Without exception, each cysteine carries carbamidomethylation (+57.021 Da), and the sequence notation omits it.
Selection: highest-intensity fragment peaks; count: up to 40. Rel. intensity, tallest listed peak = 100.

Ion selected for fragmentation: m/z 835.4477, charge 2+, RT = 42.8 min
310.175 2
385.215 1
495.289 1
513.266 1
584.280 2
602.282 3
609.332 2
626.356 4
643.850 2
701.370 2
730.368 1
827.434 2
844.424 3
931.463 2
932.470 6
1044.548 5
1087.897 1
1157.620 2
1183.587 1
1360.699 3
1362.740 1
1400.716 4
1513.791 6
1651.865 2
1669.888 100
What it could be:
1. GVLDQLLSNKYEYK 99%
Mods: none
Monoisotopic mass: 1668.8723 Da
Error: +5.1 ppm
Source protein: CarboxypepD_reg-like domain-containing protein (SAMN05444388_102348, A0A1M5J1J0)
Organism: Flavobacterium johnsoniae
Measured neutral mass: 1668.881 Da
Residues the ladder does not order: G1-V2, Y11-E12, Y13-K14
Fragment annotation:
310.175: y2
385.215: b4
513.266: b5
584.280: y4-H2O
602.282: y4
609.332: b6-NH3
626.356: b6
730.368: y5
844.424: y6
931.463: y7
1044.548: y8
1157.620: y9
1360.699: b12
1400.716: y11
1513.791: y12
1669.888: precursor

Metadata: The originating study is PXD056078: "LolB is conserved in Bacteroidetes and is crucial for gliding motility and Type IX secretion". The sample under study is from Flavobacterium johnsoniae. Digestion was done with trypsin. MS instrument: timsTOF Pro.